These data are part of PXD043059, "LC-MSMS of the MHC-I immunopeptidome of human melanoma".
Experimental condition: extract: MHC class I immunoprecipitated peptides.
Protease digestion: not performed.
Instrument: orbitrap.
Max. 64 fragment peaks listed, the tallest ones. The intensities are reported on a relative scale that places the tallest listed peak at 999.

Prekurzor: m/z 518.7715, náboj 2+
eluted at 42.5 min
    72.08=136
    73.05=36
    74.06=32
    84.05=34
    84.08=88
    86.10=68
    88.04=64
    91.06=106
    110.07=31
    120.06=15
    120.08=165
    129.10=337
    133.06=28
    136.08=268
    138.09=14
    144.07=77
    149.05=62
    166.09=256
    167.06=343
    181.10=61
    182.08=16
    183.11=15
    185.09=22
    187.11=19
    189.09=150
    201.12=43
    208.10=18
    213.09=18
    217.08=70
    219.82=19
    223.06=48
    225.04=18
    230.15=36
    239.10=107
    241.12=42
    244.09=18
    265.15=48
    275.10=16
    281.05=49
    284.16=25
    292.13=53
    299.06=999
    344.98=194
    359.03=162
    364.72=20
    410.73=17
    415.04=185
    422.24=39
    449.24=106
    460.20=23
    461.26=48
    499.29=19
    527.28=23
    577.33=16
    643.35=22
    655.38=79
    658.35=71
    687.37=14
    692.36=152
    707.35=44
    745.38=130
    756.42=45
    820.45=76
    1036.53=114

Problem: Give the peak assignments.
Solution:
Imm-V	72.08
Imm-T	74.06
Imm-K-NH3	84.08
a1	88.04
Imm-F	120.08
y1	166.09
a2	189.09
b2	217.08
y2	265.15
int. PSV	284.16
y7^2	410.73
y4	449.24
b4	460.20
y8^2	461.26
y5	577.33
y6	692.36
y7	820.45
prec	1036.53

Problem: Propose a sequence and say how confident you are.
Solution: {"DTKDKPSVF": 0.99}